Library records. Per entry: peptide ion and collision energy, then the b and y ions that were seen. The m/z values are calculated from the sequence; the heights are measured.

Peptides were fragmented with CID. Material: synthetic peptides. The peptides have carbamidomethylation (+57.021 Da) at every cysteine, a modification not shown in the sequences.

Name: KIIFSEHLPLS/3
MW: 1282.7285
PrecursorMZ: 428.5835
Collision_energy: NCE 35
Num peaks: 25
178.139 1 b3++
219.134 1 y2+
242.186 1 b2+
295.189 1 b5++
316.187 1 y3+
348.190 1 y6++
355.270 1 b3+
359.710 1 b6++
428.240 1 b7++
429.271 1 y4+
465.240 1 y8++
484.782 4 b8++
502.339 1 b4+
533.308 7 b9++
566.330 1 y5+
578.324 1 y10++
589.371 2 b5+
589.850 100 b10++
695.372 1 y6+
718.413 2 b6+
782.404 1 y7+
855.472 1 b7+
929.473 1 y8+
968.556 1 b8+
1065.609 1 b9+

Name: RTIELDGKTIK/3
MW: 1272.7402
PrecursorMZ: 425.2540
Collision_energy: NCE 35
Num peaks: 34
147.113 11 y1+
181.126 1 y3++
186.124 5 b3++
245.173 1 y4++
250.645 3 b4++
258.156 2 b2+
260.197 2 y2+
273.684 94 y5++
307.187 1 b5++
331.198 18 y6++
361.245 16 y3+
364.701 1 b6++
371.240 25 b3+
387.740 58 y7++
393.211 1 b7++
452.261 1 y8++
457.259 2 b8++
489.340 7 y4+
500.283 100 b4+
507.783 10 b9++
508.803 1 y9++
546.361 30 y5+
559.327 1 y10++
564.325 22 b10++
613.367 20 b5+
661.388 35 y6+
728.394 51 b6+
774.472 6 y7+
785.415 3 b7+
903.515 1 y8+
913.510 3 b8+
1014.558 1 b9+
1016.599 1 y9+
1127.642 1 b10+

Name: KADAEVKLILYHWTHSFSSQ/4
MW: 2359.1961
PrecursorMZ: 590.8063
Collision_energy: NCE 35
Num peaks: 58
200.139 2 b2+
234.108 16 y2+
248.141 1 b7+++
258.127 5 b5++
285.836 4 b8+++
315.166 6 b3+
321.140 7 y3+
323.531 1 b9+++
346.654 1 y6++
361.225 1 b10+++
371.708 1 b7++
386.203 2 b4+
397.177 1 y7++
415.580 2 b11+++
427.188 2 y10+++
428.250 4 b8++
468.209 7 y4+
490.217 5 y8++
502.577 6 y12+++
515.246 51 b5+
523.293 8 b13+++
540.272 1 y13+++
541.334 27 b10++
555.241 14 y5+
558.747 21 y9++
602.661 13 b15+++
614.314 18 b6+
622.866 18 b11++
640.278 6 y10++
691.396 25 b12++
692.300 13 y6+
696.820 10 y11++
721.029 27 y18+++
738.716 100 b19+++
742.409 10 b7+
744.708 82 y19+++
753.362 17 y12++
784.435 4 b13++
793.348 15 y7+
809.904 44 y13++
834.959 9 b14++
855.493 2 b8+
873.952 7 y14++
903.489 9 b15++
923.486 2 y15++
947.005 7 b16++
968.578 1 b9+
979.427 14 y8+
1020.539 5 b17++
1023.526 1 y17++
1064.055 1 b18++
1081.662 1 b10+
1116.486 2 y9+
1116.558 2 y19++
1244.725 1 b11+
1279.549 1 y10+
1392.633 1 y11+
1668.911 1 b14+

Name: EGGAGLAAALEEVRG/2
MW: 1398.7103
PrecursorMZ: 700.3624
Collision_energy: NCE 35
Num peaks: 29
232.140 11 y2+
244.093 1 b3+
315.130 2 b4+
331.209 19 y3+
372.151 3 b5+
387.211 1 y7++
458.248 1 y9++
460.251 32 y4+
485.235 15 b6+
514.790 2 y10++
543.301 1 y11++
556.273 14 b7+
578.820 1 y12++
589.294 57 y5+
607.330 4 y13++
627.310 22 b8+
662.846 58 b14++
702.378 1 y6+
773.415 71 y7+
811.431 23 b10+
844.452 85 y8+
915.489 100 y9+
940.473 13 b11+
1028.573 10 y10+
1069.516 9 b12+
1085.595 19 y11+
1156.632 2 y12+
1168.584 16 b13+
1213.654 1 y13+

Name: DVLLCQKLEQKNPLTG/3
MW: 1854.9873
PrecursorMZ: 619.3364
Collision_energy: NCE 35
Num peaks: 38
177.087 2 y2+
215.103 7 b2+
290.171 1 y3+
315.184 1 y6++
328.187 12 b3+
379.214 2 y7++
387.224 4 y4+
429.231 5 b7++
441.271 7 b4+
443.735 4 y8++
485.773 7 b8++
500.277 2 y9++
501.267 5 y5+
550.294 12 b9++
564.325 4 y10++
601.301 42 b5+
628.354 2 y11++
629.362 3 y6+
678.371 7 b11++
708.369 33 y12++
729.360 2 b6+
735.393 31 b12++
757.420 11 y7+
764.911 31 y13++
783.919 10 b13++
821.453 32 y14++
840.461 100 b14++
857.455 4 b7+
870.987 1 y15++
886.463 4 y8+
890.985 1 b15++
970.539 3 b8+
999.547 1 y9+
1099.582 2 b9+
1127.642 1 y10+
1227.640 1 b10+
1255.700 1 y11+
1355.735 1 b11+

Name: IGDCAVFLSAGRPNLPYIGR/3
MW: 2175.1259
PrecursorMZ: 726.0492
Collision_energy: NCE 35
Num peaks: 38
232.140 1 y2+
286.140 2 b3+
303.174 2 y5++
345.224 2 y3+
446.170 3 b4+
465.264 2 y8++
508.288 1 y4+
517.208 5 b5+
543.314 8 y9++
571.825 19 y10++
605.341 5 y5+
607.344 19 y11++
616.276 12 b6+
624.314 11 b12++
650.860 47 y12++
707.402 33 y13++
718.425 1 y6+
729.862 1 b14++
763.344 6 b7+
780.936 100 y14++
786.404 4 b15++
830.470 48 y15++
832.468 2 y7+
865.989 28 y16++
876.428 7 b8+
916.462 1 b17++
929.520 11 y8+
946.004 10 y17++
963.460 1 b9+
1001.514 1 b19++
1032.028 35 y19++
1034.498 2 b10+
1085.621 1 y9+
1091.519 1 b11+
1142.643 1 y10+
1213.680 1 y11+
1247.620 1 b12+
1458.716 1 b14+

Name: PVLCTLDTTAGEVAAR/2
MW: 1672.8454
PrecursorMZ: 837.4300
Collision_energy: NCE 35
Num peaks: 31
246.156 2 y2+
310.213 12 b3+
317.193 14 y3+
416.262 21 y4+
438.233 1 y9++
470.243 15 b4+
545.304 11 y5+
552.288 1 y11++
571.291 11 b5+
602.326 58 y6+
673.363 43 y7+
682.827 4 y13++
684.375 23 b6+
739.369 22 y14++
774.410 49 y8+
799.402 43 b7+
875.458 62 y9+
900.450 13 b8+
990.485 100 y10+
1001.497 8 b9+
1072.534 14 b10+
1103.569 50 y11+
1129.556 4 b11+
1204.617 62 y12+
1258.598 15 b12+
1357.667 13 b13+
1364.647 52 y13+
1428.704 8 b14+
1477.732 28 y14+
1499.741 5 b15+
1576.800 1 y15+